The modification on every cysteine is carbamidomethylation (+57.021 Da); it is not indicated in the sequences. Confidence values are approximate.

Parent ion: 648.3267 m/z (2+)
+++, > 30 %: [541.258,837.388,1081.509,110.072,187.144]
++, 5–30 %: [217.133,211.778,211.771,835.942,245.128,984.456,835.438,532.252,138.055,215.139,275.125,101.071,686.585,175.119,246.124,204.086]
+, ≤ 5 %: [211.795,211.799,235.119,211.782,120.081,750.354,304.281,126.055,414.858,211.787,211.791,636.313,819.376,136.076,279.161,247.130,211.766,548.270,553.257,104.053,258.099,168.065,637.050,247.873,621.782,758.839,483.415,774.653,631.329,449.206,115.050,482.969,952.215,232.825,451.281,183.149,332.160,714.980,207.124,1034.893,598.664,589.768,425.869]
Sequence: TLPFSNTCISR
Certainty: 0.99
Other contenders: nothing close
Chemical formula: C55H90N16O18S | Explained intensity: 58% | Source protein: DNA endonuclease RBBP8 (RBBP8, Q99708) | Location: 361-371 | Taxon: Homo sapiens
Marked peaks:
Imm-F: 120.08
y1: 175.12
a2: 187.14
b2: 215.14
int PF-CO: 217.13
int PF: 245.13
int PFS: 332.16
y9-H2O++: 532.25
y9++: 541.26
y5: 636.31
y6: 750.35
y7-H2O: 819.38
y7: 837.39
y8: 984.46
y9: 1081.51

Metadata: This one is from Homo sapiens. Conditions of this sample: strain: U2OS; material: cells; extract: SUMO-modified peptides enriched; method: Q Exactive HF, fractionated; fraction: fraction 6. Cleaved with trypsin. The fragments were produced by HCD.